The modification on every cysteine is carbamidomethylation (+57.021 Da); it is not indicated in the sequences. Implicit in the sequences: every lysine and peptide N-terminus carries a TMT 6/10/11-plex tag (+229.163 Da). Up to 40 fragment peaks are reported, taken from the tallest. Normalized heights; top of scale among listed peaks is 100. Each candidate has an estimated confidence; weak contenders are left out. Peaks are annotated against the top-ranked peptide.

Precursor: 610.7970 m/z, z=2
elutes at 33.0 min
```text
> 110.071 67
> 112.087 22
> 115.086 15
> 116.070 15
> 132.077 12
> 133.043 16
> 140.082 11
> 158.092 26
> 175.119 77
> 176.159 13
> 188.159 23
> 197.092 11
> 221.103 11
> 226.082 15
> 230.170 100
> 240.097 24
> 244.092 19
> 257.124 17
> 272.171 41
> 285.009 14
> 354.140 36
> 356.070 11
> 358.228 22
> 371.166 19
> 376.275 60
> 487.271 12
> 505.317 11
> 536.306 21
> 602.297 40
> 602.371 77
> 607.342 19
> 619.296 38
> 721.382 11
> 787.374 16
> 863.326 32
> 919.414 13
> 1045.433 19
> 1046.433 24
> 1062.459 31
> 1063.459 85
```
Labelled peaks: 175.12 [y(1) +R]; 619.30 [y(5)]; 358.23 [b(1) +Q]; 487.27 [b(2) +E]; 602.30 [b(3) +D]; 787.37 [b(5) +QG]; 158.09 [y(1)-NH3]; 112.09 [Imm-R-NH3]; 133.04 [Imm-C(cam)]; 230.17 [whole tag]
Leading candidate: QEDQGCVR
Confidence: 0.99
Mods: only the fixed ones
Error: -1.9 ppm
Explained intensity: 32%
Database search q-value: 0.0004
Organism: Homo sapiens
Precursor neutral mass: 1219.579 Da
Order taken from the database: Q4-G5, C6-V7

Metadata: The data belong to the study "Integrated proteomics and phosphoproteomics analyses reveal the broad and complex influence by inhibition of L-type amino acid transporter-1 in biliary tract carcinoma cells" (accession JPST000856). The sample was taken from Homo sapiens. Experimental condition: strain: KKU-100; material: biliary tract cancer cells; extract: whole proteome. Proteolytic enzyme: trypsin. The instrument used was Q Exactive.